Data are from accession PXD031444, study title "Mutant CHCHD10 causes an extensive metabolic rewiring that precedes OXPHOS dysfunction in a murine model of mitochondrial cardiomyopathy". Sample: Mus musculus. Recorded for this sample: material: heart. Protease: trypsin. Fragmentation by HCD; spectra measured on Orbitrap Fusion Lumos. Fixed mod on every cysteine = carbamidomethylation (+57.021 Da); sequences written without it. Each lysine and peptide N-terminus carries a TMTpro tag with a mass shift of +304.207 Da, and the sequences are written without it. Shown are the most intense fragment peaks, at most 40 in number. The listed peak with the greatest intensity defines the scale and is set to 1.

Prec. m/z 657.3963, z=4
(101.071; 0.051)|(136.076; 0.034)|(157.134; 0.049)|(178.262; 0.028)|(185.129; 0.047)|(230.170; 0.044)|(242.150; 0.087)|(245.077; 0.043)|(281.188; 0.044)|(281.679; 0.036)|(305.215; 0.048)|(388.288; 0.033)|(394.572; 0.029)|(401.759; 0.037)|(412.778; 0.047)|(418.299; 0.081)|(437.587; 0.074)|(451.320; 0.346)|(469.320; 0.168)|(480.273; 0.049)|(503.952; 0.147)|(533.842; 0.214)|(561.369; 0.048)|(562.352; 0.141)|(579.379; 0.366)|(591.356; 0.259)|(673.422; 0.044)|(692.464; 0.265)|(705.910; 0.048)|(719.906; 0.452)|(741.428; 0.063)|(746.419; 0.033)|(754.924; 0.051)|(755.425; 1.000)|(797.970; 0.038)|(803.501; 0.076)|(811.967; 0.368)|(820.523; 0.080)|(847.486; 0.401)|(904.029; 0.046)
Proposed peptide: SKIEDEQALALQLQK (confident)
Modifications: only the fixed ones | Precursor mass error: +1.4 ppm | Bond coverage: 12 of 14 | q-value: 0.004 | Protein: Myosin-6 (Myh6, Q02566) | Location: 1094-1108 | Taxon: Mus musculus
Fragment ions: imm. Q (101.071) | int. AL-CO (157.134) | int. AL (185.129) | int. LQ (242.150) | int. ED (245.077) | y2-NH3^2 (281.679) | tag ion (305.215) | b2^2 (412.778) | y1 (451.320) | b3^2 (469.320) | b4^2 (533.842) | y2-H2O (561.369) | y2-NH3 (562.352) | y2 (579.379) | b5^2 (591.356) | y3 (692.464) | b7^2 (719.906) | b8-H2O^2 (746.419) | b8^2 (755.425) | y4-NH3 (803.501) | b9^2 (811.967) | y4 (820.523) | b10^2 (847.486) | b11^2 (904.029)